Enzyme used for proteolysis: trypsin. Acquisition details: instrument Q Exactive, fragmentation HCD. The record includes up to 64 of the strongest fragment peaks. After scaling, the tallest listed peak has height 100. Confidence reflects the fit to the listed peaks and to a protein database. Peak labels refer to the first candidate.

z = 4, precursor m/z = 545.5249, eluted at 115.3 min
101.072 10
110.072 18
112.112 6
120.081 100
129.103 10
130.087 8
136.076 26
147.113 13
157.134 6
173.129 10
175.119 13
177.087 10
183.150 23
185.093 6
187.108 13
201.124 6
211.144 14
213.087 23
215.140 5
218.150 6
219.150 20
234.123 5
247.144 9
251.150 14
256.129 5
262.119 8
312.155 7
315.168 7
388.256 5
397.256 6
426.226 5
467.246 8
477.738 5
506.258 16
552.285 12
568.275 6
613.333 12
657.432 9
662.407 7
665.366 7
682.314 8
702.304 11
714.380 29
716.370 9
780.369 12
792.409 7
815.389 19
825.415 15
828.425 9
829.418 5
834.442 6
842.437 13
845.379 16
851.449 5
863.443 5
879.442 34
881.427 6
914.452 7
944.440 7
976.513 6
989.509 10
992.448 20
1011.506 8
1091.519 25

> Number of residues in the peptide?
The peptide is 18 residues long.

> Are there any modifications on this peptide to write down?
No.

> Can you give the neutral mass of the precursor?
The neutral mass is 2178.070 Da, from (m/z − 1.00728) × 4.

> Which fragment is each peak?
101.07 Q immonium | 110.07 H immonium | 120.08 F immonium | 129.10 y1-H2O | 130.09 y1-NH3 | 136.08 Y immonium | 147.11 y1 | 185.09 internal PS | 213.09 internal PD | 219.15 a2 | 247.14 b2 | 251.15 internal HI | 312.16 internal PDV | 397.26 y3 | 613.33 y5 | 714.38 y6 | 716.37 b6 | 825.42 y7-NH3 | 842.44 y7 | 851.45 a7 | 879.44 b7 | 989.51 y8 | 1091.52 b9

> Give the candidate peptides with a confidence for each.
VFERPSYPDVFQTSEHIK - secure, 99%

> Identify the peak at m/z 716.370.
The signal at m/z 716.370 corresponds to b6, namely the first 6 residues (VFERPS), charge 1+.